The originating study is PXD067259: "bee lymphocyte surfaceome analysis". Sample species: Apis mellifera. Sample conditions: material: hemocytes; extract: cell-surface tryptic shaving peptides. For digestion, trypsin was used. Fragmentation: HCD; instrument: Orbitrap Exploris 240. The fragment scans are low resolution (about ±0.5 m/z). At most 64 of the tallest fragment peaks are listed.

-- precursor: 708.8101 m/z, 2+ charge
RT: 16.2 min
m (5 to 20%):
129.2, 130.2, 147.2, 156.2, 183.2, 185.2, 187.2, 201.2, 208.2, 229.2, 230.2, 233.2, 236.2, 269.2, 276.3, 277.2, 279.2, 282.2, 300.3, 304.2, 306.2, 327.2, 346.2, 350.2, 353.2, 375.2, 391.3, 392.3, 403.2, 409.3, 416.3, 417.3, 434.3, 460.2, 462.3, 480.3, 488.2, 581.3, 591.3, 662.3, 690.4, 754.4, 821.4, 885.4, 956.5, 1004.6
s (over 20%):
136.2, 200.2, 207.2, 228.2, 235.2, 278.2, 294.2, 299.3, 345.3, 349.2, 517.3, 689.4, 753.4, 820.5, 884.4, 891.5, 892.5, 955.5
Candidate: AYNIAMGDTADM[Oxidation]K
Confidence in the match: 0.99
Modifications: oxidation on M12; Chemical formula: C58H93N15O22S2; Calculated monoisotopic mass: 1415.6061 Da; Bonds covered: 10 of 12; Species: Apis mellifera; Stretches of unproven order: A1-Y2, G7-D8
Explained peaks: 129.2 (y1-H2O), 136.2 (imm. Y), 147.2 (y1), 207.2 (a2), 235.2 (b2), 276.3 (y2-H2O), 277.2 (y2-NH3), 294.2 (y2), 349.2 (b3), 350.2 (b3 isotope), 391.3 (y3-H2O), 409.3 (y3), 434.3 (a4), 462.3 (b4), 480.3 (y4), 581.3 (y5), 753.4 (y7), 754.4 (y7 isotope), 884.4 (y8), 885.4 (y8 isotope), 955.5 (y9), 956.5 (y9 isotope)